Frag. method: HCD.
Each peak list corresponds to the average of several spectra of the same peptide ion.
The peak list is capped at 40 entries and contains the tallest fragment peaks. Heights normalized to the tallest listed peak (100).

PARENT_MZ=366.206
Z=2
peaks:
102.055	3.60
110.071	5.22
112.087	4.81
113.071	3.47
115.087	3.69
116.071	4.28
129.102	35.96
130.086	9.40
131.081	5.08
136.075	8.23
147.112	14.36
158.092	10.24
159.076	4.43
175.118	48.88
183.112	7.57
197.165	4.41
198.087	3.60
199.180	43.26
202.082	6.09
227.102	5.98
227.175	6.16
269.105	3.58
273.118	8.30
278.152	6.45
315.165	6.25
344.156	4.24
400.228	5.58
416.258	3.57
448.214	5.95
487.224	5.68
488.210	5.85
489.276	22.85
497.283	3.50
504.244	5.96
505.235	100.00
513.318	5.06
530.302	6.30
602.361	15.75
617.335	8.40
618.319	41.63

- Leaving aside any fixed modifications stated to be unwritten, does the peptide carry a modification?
  The answer is no.

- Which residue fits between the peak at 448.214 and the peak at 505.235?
  Observed 57.021, residue mass 57.021, matched to glycine (G).

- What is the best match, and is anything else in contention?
  ILGSADR
P(correct): 0.98

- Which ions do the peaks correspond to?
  {"112.09": "imm(R-NH3)", "131.08": "SA-CO internal", "158.09": "y1-NH3", "159.08": "SA internal", "175.12": "y1", "199.18": "a2", "227.18": "b2", "273.12": "y2-NH3", "344.16": "y3-NH3", "448.21": "y4", "487.22": "y5-H2O", "488.21": "y5-NH3", "505.24": "y5", "618.32": "y6"}

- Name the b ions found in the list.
  b2.

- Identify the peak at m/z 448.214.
  Ion: y4. m/z: 448.214. Corresponds to the last 4 residues (SADR), charge 1+.

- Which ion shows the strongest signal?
  What appears at m/z 505.235 is y5, namely the last 5 residues (GSADR), charge 1+.

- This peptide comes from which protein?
  DNA gyrase subunit A (gyrA, P0AES4), residues 491 to 497.